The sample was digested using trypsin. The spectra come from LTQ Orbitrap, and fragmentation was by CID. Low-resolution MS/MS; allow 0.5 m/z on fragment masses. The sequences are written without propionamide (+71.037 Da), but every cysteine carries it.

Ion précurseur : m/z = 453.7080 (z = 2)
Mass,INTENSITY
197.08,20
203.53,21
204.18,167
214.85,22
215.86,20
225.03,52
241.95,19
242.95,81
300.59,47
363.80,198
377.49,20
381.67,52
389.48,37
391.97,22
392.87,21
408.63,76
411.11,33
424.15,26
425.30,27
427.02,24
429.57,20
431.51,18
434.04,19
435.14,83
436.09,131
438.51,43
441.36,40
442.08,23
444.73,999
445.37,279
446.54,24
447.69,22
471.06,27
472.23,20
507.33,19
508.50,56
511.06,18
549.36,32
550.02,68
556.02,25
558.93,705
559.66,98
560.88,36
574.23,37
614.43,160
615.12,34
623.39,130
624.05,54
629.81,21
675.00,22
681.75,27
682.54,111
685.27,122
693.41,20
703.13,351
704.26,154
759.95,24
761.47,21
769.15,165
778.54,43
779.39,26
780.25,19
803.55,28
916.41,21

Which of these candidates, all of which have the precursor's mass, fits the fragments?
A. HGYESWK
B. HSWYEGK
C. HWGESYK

Best fit: B

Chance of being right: 0.98
Fragment matches:
m/z 444.73: prec-H2O++
m/z 703.13: b(5)
m/z 204.18: y(2)
m/z 769.15: y(6)
m/z 704.26: b(5) isotope
m/z 685.27: b(5)-H2O
m/z 682.54: y(5)
m/z 225.03: b(2)
m/z 574.23: b(4)
m/z 411.11: b(3)
m/z 197.08: a(2)